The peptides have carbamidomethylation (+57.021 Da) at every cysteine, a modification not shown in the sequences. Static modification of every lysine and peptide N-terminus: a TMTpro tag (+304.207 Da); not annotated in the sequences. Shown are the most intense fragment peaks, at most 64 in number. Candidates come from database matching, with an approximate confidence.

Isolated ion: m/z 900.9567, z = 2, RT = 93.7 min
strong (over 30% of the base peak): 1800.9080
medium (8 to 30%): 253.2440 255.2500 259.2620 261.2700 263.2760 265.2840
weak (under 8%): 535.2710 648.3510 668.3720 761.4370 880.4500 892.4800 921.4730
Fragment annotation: 668.3720 -> y3, 880.4500 -> y5, 535.2710 -> b2, 648.3510 -> b3, 761.4370 -> b4, 921.4730 -> b5, 1800.9080 -> prec
Matches:
1. DDILCPDCGK [strong, 90%]
Modified residues: only the fixed ones | Elemental formula: C63[13C]14H127N15[15N]4O25S2 | Monoisotopic mass: 1799.9043 Da | Explained intensity: 51% | Protein match: Four and a half LIM domains 2 (Fhl2, G3H5P2) | Position in protein: 268-277 | Residues whose order the peaks leave open: D1-D2, P6-D7, C8-K10

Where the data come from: The material is from Cricetulus griseus. The sample: run type: fraction series; strain: CHO-K1 GS; material: cells; extract: tryptic peptides, high pH reversed-phase fraction; fraction: fraction 2. The sample was digested using trypsin. Mass spectrometer used: timsTOF Pro.